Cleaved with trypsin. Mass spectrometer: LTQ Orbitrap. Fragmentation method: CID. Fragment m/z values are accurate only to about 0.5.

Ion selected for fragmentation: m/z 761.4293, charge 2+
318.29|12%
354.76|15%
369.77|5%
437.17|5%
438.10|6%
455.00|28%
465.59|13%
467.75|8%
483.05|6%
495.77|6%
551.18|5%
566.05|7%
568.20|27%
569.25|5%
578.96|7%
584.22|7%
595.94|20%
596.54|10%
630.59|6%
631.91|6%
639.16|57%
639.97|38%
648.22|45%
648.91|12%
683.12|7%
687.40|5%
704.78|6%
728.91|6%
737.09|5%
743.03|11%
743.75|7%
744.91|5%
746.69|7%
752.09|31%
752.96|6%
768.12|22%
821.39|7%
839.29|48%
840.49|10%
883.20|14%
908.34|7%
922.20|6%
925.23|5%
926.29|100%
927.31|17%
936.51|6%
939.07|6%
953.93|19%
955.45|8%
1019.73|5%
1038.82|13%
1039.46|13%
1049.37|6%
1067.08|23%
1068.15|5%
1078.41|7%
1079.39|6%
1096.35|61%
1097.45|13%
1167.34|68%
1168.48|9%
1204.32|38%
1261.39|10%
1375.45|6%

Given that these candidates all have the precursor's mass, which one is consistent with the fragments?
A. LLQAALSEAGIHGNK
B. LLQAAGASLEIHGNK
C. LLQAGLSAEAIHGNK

Option C: LLQAGLSAEAIHGNK. b and y ions matched: 12 for A, 12 for B and 21 for C.

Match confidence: 99%
Peak assignments:
y4+ 455.00
y6+ 639.16
y7+ 768.12
y8+ 839.29
y9+ 926.29
y10+ 1039.46
y11+ 1096.35
y12+ 1167.34
y12++ 584.22
y13++ 648.22
y14++ 704.78
b3+ 354.76
b5+ 483.05
b6+ 595.94
b7+ 683.12
b9+ 883.20
b12+ 1204.32
b13+ 1261.39
b14+ 1375.45
y4-NH3+ 438.10
y5-NH3+ 551.18
y9-H2O+ 908.34
y11-H2O+ 1078.41
b6-NH3+ 578.96
b8-NH3+ 737.09
b11-H2O+ 1049.37
y5+ or a6+ 568.20
precursor-H2O++ 752.09
y8+ M+1 840.49
y9+ M+1 927.31
y11+ M+1 1097.45
y12+ M+1 1168.48